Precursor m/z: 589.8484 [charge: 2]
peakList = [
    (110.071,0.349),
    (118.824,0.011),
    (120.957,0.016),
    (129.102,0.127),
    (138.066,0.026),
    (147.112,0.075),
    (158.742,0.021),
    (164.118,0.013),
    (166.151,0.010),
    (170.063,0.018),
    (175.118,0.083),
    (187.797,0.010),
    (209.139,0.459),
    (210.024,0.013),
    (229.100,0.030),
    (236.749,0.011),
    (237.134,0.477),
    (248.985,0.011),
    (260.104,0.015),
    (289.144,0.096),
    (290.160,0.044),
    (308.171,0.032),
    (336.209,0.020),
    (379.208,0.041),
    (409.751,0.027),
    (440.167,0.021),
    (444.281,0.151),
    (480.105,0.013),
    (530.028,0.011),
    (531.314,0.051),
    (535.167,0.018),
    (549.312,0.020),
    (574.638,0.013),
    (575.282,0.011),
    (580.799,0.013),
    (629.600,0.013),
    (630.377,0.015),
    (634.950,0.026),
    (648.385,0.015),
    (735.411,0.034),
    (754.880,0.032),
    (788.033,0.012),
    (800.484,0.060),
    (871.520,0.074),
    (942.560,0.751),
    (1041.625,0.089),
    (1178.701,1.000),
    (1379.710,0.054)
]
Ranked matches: {"HVELNLKTPK": 0.90}
Modified residues: none
Matched intensity: 52%
Backbone bonds with an ion: 3 of 9
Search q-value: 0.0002
Protein match: Beta/gamma crystallin domain-containing protein 1 (CRYBG1, Q9Y4K1)
Measured neutral mass: 1177.682 Da
Order taken from the database: E3-P9
Peak identities: 110.071 = imm. H, 129.102 = y1-H2O, 147.112 = y1, 209.139 = a2, 237.134 = b2, 575.282 = b5-H2O, 942.560 = y8, 1041.625 = y9

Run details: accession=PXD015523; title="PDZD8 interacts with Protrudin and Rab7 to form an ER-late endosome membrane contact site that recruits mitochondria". The specimen is from Homo sapiens. Sample details: strain: HCT116; material: cells; treatment: DSP crosslinking; extract: immunoprecipitation, on-bead tryptic digest. Peptides were produced with trypsin as the protease. The instrument was Q Exactive Plus. Peaks come from MaxQuant's processed lists, in which most multiply charged fragments are given as 1+.